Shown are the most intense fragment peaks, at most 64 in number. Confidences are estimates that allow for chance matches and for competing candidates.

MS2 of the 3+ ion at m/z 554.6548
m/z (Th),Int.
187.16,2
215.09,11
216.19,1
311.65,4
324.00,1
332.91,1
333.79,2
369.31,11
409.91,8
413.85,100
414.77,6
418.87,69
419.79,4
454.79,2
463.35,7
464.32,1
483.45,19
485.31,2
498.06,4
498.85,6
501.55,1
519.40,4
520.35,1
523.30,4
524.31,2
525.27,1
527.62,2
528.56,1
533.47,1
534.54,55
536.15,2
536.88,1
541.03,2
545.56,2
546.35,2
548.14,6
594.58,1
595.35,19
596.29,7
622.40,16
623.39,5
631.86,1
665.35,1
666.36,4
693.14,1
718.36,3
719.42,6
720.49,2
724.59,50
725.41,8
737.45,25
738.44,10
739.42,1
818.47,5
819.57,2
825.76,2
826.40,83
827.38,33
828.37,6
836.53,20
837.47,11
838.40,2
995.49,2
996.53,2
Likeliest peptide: LTPVLAAAVPDEPGALK
Chance of being right: 90%
Modified residues: none; Chemical formula: C76H128N18O23; Precursor mass error: +1.6 ppm; Intensity explained: 79%; Bond coverage: 5 of 16; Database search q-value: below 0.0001; Protein: Acetolactate synthase (B2M23_11520, A0A6N3FA18); Protein positions: 68-84; Stretches of unproven order: L1-T2, P3-A6, P10-K17
Fragment ions: a2 at 187.16; b2 at 215.09; b8^2+ at 369.31; b9-18^2+ at 409.91; y8^2+ at 413.85; b9^2+ at 418.87; y9^2+ at 463.35; y10^2+ at 498.85; y11^2+ at 534.54; b6 at 595.35; b8-18 at 719.42; b8-18 13C at 720.49; y15^2+ at 724.59; b8 at 737.45; b8 13C at 738.44; b9-18 at 818.47; b9-18 13C at 819.57; y8 at 826.40; y8 13C at 827.38; b9 at 836.53; b9 13C at 837.47; y10 at 996.53

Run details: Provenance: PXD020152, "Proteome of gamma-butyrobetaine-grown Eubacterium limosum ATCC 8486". The sample was obtained from Eubacterium limosum. Sample conditions: strain: ATCC 8486; genome: CP019962.1; material: cells; treatment: gamma-butyrobetaine as growth substrate; dose: 50 mM; medium: defined anaerobic low salt medium. Cleavage enzyme: trypsin. Data acquired on Orbitrap Fusion. Fragments were measured at unit resolution, so match them within 0.5 m/z.